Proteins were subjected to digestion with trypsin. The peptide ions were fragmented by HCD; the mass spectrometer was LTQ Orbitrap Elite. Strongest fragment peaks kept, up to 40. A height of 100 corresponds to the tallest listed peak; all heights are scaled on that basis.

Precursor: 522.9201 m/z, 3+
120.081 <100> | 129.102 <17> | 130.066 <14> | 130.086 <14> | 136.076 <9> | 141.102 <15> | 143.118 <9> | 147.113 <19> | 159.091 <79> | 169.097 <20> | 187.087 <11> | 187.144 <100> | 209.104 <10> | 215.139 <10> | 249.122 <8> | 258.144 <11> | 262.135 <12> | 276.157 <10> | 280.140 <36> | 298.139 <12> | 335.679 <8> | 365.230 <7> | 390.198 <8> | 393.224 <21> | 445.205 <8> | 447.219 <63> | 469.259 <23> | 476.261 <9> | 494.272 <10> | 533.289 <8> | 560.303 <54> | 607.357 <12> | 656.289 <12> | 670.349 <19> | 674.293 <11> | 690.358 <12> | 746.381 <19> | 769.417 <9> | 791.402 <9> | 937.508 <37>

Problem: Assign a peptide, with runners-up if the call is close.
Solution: SPTGTTEFWLGNEK [99%]

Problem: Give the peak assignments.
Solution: 120.081 [imm(F)]; 159.091 [imm(W)]; 447.219 [y4]; 560.303 [y5]; 746.381 [y6]; 147.113 [y1]; 129.102 [y1-H2O]; 130.066 [y2-NH3 2+]; 130.086 [y1-NH3]; 656.289 [b7-H2O]; 258.144 [a3]; 187.087 [y3-NH3 2+]; 674.293 [b7]; 276.157 [y2]; 390.198 [y3]

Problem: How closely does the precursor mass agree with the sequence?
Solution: The calculated m/z comes out at 522.9193, for an error of +1.5 ppm.